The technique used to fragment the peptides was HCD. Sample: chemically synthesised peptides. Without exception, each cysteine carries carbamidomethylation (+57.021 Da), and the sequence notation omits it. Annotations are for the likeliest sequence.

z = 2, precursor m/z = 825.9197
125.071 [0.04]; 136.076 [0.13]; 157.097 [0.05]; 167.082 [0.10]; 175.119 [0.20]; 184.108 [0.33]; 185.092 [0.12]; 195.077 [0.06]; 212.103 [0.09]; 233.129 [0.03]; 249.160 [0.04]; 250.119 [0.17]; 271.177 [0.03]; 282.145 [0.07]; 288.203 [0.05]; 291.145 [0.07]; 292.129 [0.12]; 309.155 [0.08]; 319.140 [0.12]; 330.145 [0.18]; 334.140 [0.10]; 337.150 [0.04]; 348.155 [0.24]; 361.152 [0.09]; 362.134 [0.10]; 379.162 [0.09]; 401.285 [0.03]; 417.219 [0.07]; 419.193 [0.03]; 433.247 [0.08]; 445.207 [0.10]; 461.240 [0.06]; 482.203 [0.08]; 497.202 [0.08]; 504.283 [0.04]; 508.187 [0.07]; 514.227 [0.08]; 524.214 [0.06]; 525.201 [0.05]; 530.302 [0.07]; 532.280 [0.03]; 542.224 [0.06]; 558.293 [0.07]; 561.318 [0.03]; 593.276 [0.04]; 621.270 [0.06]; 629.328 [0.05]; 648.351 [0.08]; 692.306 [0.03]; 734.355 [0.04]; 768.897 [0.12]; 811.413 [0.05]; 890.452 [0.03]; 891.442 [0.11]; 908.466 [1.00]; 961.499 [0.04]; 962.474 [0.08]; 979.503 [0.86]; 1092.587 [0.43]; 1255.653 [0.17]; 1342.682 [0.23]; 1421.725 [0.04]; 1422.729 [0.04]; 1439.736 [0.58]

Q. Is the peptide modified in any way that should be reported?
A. Negative.

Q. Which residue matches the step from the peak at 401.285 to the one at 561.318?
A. The gap amounts to 160.033; the matching residue is cysteine (C) with carbamidomethylation at residue mass 160.031.

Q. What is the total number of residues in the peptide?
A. 14 residues in total.

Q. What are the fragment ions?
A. 136.076 imm(Y) | 157.097 int. PS-CO | 167.082 int. PS-H2O | 175.119 y1 | 184.108 a2 | 185.092 int. PS | 195.077 b2-NH3 | 212.103 b2 | 271.177 y2-NH3 | 282.145 int. PPS | 288.203 y2 | 291.145 b3-H2O | 292.129 b3-NH3 | 309.155 b3 | 330.145 int. PSY-H2O | 348.155 int. PSY | 361.152 int. SCI | 379.162 b4-NH3 | 401.285 y3 | 419.193 int. APYS | 445.207 int. PPSY | 461.240 int. PSYI | 508.187 int. PYSC | 524.214 int. YSCI | 532.280 int. PSYIA | 542.224 b5-NH3 | 558.293 int. PPSYI | 561.318 y4 | 621.270 int. PYSCI | 629.328 int. PPSYIA | 648.351 y5 | 734.355 int. PYSCIL | 768.897 y13^2 | 811.413 y6 | 890.452 y7-H2O | 891.442 y7-NH3 | 908.466 y7 | 961.499 y8-H2O | 962.474 y8-NH3 | 979.503 y8 | 1092.587 y9 | 1255.653 y10 | 1342.682 y11 | 1421.725 y12-H2O | 1422.729 y12-H2O iso1 | 1439.736 y12

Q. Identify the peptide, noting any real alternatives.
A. NPPSYIAPYSCILR (99%)

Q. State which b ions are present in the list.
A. b2 and b3.